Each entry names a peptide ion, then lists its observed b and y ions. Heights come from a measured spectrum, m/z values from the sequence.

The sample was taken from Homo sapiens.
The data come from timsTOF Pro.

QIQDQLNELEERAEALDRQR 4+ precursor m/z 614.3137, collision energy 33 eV
379.717	62	y6++
485.235	100	b4+
613.294	56	b5+
622.329	83	y10++
743.392	53	y12++
758.427	51	y6+
864.935	100	y14++
921.477	62	y15++
985.506	56	y16++

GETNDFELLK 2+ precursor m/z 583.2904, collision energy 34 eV
260.197	67	y2+
373.281	77	y3+
502.324	86	y4+
878.462	100	y7+
979.509	95	y8+

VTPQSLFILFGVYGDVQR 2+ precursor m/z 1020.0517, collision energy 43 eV
303.178	12	y2+
402.246	17	y3+
426.235	45	b4+
513.267	17	b5+
517.273	11	y4+
574.294	70	y5+
626.351	49	b6+
737.358	45	y6+
773.419	46	b7+
836.426	19	y7+
886.503	48	b8+
893.448	100	y8+
999.587	30	b9+
1040.516	90	y9+
1146.656	19	b10+
1153.600	32	y10+
1203.677	10	b11+
1266.684	24	y11+
1302.746	1	b12+
1413.753	13	y12+
1465.809	9	b13+
1526.837	7	y13+
1613.869	7	y14+

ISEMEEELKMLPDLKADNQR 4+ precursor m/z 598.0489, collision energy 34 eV
303.178	61	y2+
366.193	88	y6++
417.220	36	y3+
422.735	85	y7++
528.775	81	y9++
532.247	77	y4+
585.317	100	y10++
603.284	58	y5+
714.885	63	y12++
731.379	46	y6+
771.427	58	y13++
844.464	70	y7+
900.470	78	y15++
959.490	7	y8+
964.991	66	y16++
1056.543	15	y9+
1300.668	22	y11+

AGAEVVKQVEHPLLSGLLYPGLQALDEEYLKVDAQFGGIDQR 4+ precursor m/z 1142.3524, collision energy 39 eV
531.289	49	y4+
623.333	70	b12++
736.417	75	b14++
779.933	50	b15++
864.986	100	b17++
869.942	82	y15++
882.504	88	b9+
921.528	43	b18++
1148.606	67	b11+
1281.645	72	y23++

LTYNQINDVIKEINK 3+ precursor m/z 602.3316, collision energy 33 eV
503.282	100	y4+
536.803	62	y9++
593.346	68	y10++
744.461	46	y6+
795.928	71	y13++
843.530	40	y7+
1072.600	38	y9+
1185.684	42	y10+
1427.785	31	y12+

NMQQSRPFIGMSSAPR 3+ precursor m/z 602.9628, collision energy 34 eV
246.091	5	b2+
343.209	32	y3+
374.149	60	b3+
517.273	71	y5+
648.313	36	y6+
653.340	53	y12++
705.335	42	y7+
717.370	53	y13++
732.840	5	b13++
745.341	37	b6+
781.399	100	y14++
818.419	40	y8+
846.919	32	y15++
965.487	18	y9+
989.462	22	b8+
1159.568	15	b10+
1290.608	24	b11+

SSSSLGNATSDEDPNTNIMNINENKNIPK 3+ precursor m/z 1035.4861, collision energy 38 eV
462.219	71	b5+
633.284	49	b7+
657.845	100	y11++
704.321	71	b8+
805.369	72	b9+
1201.069	68	y21++
1251.497	26	b13+

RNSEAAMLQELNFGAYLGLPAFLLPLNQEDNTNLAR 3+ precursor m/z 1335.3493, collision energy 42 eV
402.204	100	y7++
473.283	71	y4+
679.330	72	b12++
692.844	66	y12++
749.386	66	y13++
873.425	53	b8+
1040.020	87	b19++
1384.682	8	y12+
1497.766	18	y13+

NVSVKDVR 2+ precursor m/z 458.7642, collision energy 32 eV
274.187	83	y2+
517.309	81	y4+
528.314	33	b5+
616.378	99	y5+
643.341	56	b6+
703.410	75	y6+
802.478	100	y7+

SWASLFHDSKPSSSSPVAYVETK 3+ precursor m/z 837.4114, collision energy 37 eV
274.119	100	b2+
345.156	57	b3+
584.298	58	y11++
627.814	53	y12++
628.807	50	b11++
676.341	67	y13++
692.340	19	b6+
710.372	33	y6+
715.839	91	b13++
783.904	47	y15++
802.871	81	b15++
851.397	42	b16++
906.493	53	y8+
909.947	83	y17++
983.481	38	y18++
1017.981	30	b19++
1040.023	50	y19++
1119.058	42	y21++
1132.037	57	b21++
1351.674	43	y13+
1566.801	27	y15+